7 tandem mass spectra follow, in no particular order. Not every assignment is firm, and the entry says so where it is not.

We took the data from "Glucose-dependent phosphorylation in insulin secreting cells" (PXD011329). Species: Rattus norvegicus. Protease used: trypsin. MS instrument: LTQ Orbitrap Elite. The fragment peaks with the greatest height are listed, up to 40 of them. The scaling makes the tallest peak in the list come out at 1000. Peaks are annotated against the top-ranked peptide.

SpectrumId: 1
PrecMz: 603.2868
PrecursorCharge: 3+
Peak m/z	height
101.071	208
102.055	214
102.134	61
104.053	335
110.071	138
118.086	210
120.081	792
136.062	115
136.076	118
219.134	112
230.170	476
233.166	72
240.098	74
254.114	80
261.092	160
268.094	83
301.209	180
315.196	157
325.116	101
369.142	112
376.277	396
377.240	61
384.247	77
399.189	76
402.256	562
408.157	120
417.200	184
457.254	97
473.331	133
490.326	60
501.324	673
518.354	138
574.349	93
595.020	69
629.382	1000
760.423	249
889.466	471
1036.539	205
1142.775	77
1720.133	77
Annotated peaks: {"101.07": "immonium Q", "102.06": "immonium E", "104.05": "immonium M", "118.09": "y1", "120.08": "immonium F", "219.13": "y2", "230.17": "whole tag", "261.09": "ME internal", "301.21": "b1", "384.25": "b2-H2O", "402.26": "b2", "408.16": "MEF internal", "417.20": "y4-H3PO4", "473.33": "a3", "501.32": "b3", "629.38": "b4", "760.42": "b5", "889.47": "b6", "1036.54": "b7"}
Possible identities:
- [+229.1629]-ATVQMEFLGSS[+79.9663]ETV [60%]
- [+229.1629]-ATVQMEFLGS[+79.9663]SETV [40%]
Positional isomers that this scan does not fully resolve.

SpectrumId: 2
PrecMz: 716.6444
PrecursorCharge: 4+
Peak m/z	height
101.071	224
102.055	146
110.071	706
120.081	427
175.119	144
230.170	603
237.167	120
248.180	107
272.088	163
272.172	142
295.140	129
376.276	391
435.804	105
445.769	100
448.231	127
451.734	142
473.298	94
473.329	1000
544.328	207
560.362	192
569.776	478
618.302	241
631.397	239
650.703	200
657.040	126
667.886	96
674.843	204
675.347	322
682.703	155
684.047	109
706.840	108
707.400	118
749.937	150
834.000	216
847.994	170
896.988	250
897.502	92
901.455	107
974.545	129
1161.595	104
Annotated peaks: {"101.07": "immonium Q", "230.17": "whole tag", "237.17": "y2++", "272.17": "y3-NH3++", "376.28": "y1", "473.30": "b3", "473.33": "y2", "544.33": "b4", "560.36": "y3", "631.40": "y4", "749.94": "b12-H3PO4++", "847.99": "b14-H3PO4++", "896.99": "b14++", "974.55": "y7"}
Possible identities:
- [+229.1629]-AATAPTATASK[+229.1629]S[+79.9663]PVPSQQASPK[+229.1629] [50%]
- [+229.1629]-AATAPT[+79.9663]ATASK[+229.1629]SPVPSQQASPK[+229.1629] [15%]
- [+229.1629]-AATAPTATAS[+79.9663]K[+229.1629]SPVPSQQASPK[+229.1629] [15%]
- [+229.1629]-AATAPTAT[+79.9663]ASK[+229.1629]SPVPSQQASPK[+229.1629] [10%]
Positional isomers that this scan does not fully resolve.

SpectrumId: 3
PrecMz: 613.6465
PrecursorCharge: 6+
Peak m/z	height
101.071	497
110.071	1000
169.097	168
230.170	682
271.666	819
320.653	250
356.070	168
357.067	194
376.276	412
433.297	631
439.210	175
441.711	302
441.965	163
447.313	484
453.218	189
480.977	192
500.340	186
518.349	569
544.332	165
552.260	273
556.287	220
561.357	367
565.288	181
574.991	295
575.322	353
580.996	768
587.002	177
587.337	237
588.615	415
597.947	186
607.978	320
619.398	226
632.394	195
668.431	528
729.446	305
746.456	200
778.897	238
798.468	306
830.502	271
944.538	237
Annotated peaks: {"101.07": "immonium Q", "110.07": "immonium H", "169.10": "PA internal", "230.17": "whole tag", "271.67": "b3-H3PO4++", "320.65": "b3++", "376.28": "y1", "433.30": "y2", "500.34": "AAK[+229.1629] internal", "544.33": "y3-NH3", "552.26": "b13+++", "561.36": "y3", "597.95": "b14+++", "632.39": "y4", "668.43": "PAAAK[+229.1629] internal", "729.45": "y5", "746.46": "y11-H3PO4++", "778.90": "b13-H3PO4++", "798.47": "y6-H3PO4", "830.50": "y13-H3PO4++"}
Possible identities:
- [+229.1629]-RSS[+79.9663]PSNRPPDGHGHQPAAAK[+229.1629]PPS[+79.9663]PAQGK[+229.1629] [75%]
- [+229.1629]-RS[+79.9663]SPSNRPPDGHGHQPAAAK[+229.1629]PPS[+79.9663]PAQGK[+229.1629] [10%]
Positional isomers that this scan does not fully resolve.

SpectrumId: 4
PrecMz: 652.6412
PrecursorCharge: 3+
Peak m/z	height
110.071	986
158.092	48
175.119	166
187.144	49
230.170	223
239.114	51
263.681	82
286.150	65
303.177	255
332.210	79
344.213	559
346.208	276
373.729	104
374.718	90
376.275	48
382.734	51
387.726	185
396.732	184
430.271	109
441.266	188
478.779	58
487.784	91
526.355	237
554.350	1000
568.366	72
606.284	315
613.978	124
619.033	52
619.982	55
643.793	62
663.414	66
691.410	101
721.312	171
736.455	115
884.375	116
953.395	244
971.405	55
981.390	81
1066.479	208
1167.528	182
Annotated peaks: {"110.07": "immonium H", "158.09": "y1-NH3", "175.12": "y1", "230.17": "whole tag", "239.11": "HT internal", "286.15": "y2-NH3", "303.18": "y2", "344.21": "b1", "346.21": "b4++", "387.73": "b5-H2O++", "396.73": "b5++", "441.27": "b2", "487.78": "b7-H3PO4++", "526.36": "a3", "554.35": "b3", "606.28": "y5", "619.98": "p-H3PO4+++", "663.41": "a4", "691.41": "b4", "721.31": "y6", "884.38": "y7", "953.40": "y8-H3PO4", "1066.48": "y9-H3PO4", "1167.53": "y10-H3PO4"}
Possible identities:
- [+229.1629]-NPLHTLS[+79.9663]YDSSEQR [90%]
- [+229.1629]-NPLHT[+79.9663]LSYDSSEQR [5%]
Positional isomers that this scan does not fully resolve.
Monoisotopic mass: 1954.8989 Da

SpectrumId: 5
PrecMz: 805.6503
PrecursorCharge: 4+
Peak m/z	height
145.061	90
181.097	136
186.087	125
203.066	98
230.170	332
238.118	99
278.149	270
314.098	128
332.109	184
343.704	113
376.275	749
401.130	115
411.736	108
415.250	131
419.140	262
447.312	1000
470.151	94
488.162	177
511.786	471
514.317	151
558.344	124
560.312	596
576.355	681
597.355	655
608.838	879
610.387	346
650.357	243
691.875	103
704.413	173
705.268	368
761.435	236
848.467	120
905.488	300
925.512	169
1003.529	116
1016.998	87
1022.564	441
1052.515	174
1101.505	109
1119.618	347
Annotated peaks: {"145.06": "GS internal", "186.09": "GQ internal", "230.17": "whole tag", "343.70": "y4-H2O++", "376.28": "y1", "415.25": "b2", "447.31": "y2", "514.32": "b3", "558.34": "y3-H2O", "576.36": "y3", "597.36": "b4-H3PO4", "704.41": "y4", "761.44": "y5", "848.47": "y6", "905.49": "y7", "1017.00": "b17-H3PO4++", "1052.52": "b18-H3PO4++", "1101.51": "b18++"}
Possible identities:
- [+229.1629]-ANVT[+79.9663]PQSS[+79.9663]SELRPTTTAALGSGQEAK[+229.1629] [20%]
- [+229.1629]-ANVT[+79.9663]PQSSS[+79.9663]ELRPTTTAALGSGQEAK[+229.1629] [20%]
- [+229.1629]-ANVT[+79.9663]PQS[+79.9663]SSELRPTTTAALGSGQEAK[+229.1629] [20%]
- [+229.1629]-ANVT[+79.9663]PQSSSELRPTT[+79.9663]TAALGSGQEAK[+229.1629] [10%]
Positional isomers that this scan does not fully resolve.

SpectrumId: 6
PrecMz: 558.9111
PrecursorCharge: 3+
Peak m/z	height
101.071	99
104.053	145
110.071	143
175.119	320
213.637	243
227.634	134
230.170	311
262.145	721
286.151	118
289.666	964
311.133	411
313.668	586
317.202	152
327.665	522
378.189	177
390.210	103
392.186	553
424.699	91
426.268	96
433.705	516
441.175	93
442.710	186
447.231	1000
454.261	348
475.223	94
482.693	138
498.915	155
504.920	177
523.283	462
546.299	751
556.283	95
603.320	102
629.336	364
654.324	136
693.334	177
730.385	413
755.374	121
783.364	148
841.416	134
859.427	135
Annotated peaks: {"101.07": "immonium Q", "104.05": "immonium M", "110.07": "immonium H", "175.12": "y1", "227.63": "b2++", "230.17": "whole tag", "262.15": "b3-H3PO4++", "286.15": "y2-NH3", "311.13": "b3++", "317.20": "b1", "327.67": "b4-H3PO4++", "390.21": "y3", "392.19": "b5-H3PO4++", "426.27": "a2", "441.18": "b5++", "442.71": "b6-H3PO4++", "447.23": "y4", "454.26": "b2", "482.69": "b6-H2O++", "523.28": "b3-H3PO4", "546.30": "y5", "629.34": "y6-CH4SO", "654.32": "b4-H3PO4", "693.33": "y6", "730.39": "y7-CH4SO", "783.36": "b5-H3PO4", "859.43": "y8-CH4SO"}
Possible identities:
- [+229.1629]-SHS[+79.9663]METM[+15.9949]VGSQR [99%]
Monoisotopic mass: 1673.7105 Da

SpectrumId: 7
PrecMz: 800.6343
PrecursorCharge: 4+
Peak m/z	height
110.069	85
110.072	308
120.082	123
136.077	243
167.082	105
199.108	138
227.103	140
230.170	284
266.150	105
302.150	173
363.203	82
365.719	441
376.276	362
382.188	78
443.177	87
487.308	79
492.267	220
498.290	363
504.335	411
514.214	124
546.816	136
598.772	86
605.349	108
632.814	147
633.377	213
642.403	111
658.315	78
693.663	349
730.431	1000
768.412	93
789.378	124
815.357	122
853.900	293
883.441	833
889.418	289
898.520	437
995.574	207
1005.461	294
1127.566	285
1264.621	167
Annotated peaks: {"110.07": "immonium H", "120.08": "immonium F", "136.08": "immonium Y", "199.11": "PT internal", "227.10": "PE internal", "230.17": "whole tag", "266.15": "PPA internal", "363.20": "PPPA internal", "365.72": "y4++", "376.28": "y1", "382.19": "PFH internal", "443.18": "PTDE internal", "487.31": "y2-NH3", "492.27": "b2", "498.29": "y7++", "504.34": "y2", "514.21": "PTDEA internal", "546.82": "y8++", "605.35": "b3", "632.81": "b8++", "633.38": "y3", "730.43": "y4", "768.41": "b4", "789.38": "b11++", "853.90": "b12++", "883.44": "b5", "889.42": "b13++", "898.52": "y6", "995.57": "y7", "1005.46": "b15-H3PO4++", "1127.57": "b7", "1264.62": "b8"}
Possible identities:
- [+229.1629]-FDIYDPFHPTDEAYS[+79.9663]PPPAPEQK[+229.1629] [95%]
Monoisotopic mass: 3198.4993 Da